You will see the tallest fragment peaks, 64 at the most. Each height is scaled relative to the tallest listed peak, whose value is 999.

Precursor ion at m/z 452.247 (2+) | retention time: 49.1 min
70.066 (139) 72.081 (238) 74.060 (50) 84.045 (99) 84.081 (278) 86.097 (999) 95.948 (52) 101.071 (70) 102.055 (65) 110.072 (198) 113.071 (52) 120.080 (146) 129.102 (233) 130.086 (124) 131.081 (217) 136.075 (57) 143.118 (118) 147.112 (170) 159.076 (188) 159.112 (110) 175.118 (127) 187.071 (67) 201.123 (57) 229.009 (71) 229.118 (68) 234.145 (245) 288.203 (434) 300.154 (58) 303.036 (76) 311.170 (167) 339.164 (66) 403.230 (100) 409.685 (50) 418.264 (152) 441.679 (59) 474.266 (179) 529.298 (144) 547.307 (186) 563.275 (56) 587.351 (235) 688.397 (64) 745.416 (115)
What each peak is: 175.118 is y(1) +R | 288.203 is y(2) +L | 403.230 is y(3) +D | 474.266 is y(4) +A | 587.351 is y(5) +L | 688.397 is y(6) +T | 745.416 is y(7) +G | 159.076 is b(2) +AS | 131.081 is a(2) | 187.071 is internal AD | 201.123 is internal DL-CO | 229.118 is internal DL | 300.154 is internal LAD | 74.060 is imm. T | 86.097 is imm. L/I
Suggested sequence: ASGTLADLR (0.99)
Calculated mass: 902.4821 Da | Share of listed intensity explained: 46% | Backbone bonds with an ion: 7 of 8 | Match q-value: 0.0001 | Protein match: ABC transporter (ATP-binding protein) (BATR1942_02650, A0ABM5LUE4) | Neutral mass: 902.479 Da | Order not fixed by the main ion series: A1-S2

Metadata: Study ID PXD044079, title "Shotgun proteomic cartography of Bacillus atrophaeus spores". Organism of origin: Bacillus atrophaeus ATCC 9372. Experimental condition: strain: ATCC 9372; material: spores; extract: SDS-PAGE single band, trypsin digest. Enzyme: trypsin. Spectrometer: Q Exactive HF.